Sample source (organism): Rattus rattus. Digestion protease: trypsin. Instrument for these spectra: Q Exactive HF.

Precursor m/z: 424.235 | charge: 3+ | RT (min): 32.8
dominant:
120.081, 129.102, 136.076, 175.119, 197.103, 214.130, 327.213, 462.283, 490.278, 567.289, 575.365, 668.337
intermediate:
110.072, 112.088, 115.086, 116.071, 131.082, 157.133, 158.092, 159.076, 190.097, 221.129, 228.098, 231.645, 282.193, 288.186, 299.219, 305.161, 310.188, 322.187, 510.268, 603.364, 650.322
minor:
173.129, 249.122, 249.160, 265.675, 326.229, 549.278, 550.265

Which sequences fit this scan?
GRIYITGSTFR, probability 99%

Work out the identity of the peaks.
175.119 y1, 322.187 y2, 510.268 y4, 567.289 y5, 668.337 y6, 214.130 b2, 327.213 b3, 490.278 b4, 603.364 b5, 158.092 y1-NH3, 305.161 y2-NH3, 549.278 y5-H2O, 550.265 y5-NH3, 650.322 y6-H2O, 197.103 b2-NH3, 310.188 b3-NH3, 299.219 a3, 462.283 a4, 575.365 a5, 131.082 int. TG-CO, 159.076 int. TG, 221.129 int. TF-CO, 249.122 int. TF, 112.088 immonium R-NH3, 120.081 immonium F, 136.076 immonium Y

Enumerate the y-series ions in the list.
y1, y2, y4, y5 and y6.

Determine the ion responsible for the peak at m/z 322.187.
The signal at m/z 322.187 is annotated y2: the last 2 residues (FR), charge 1+.

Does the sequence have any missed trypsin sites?
After R2; 1 in total.

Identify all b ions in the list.
b2, b3, b4 and b5.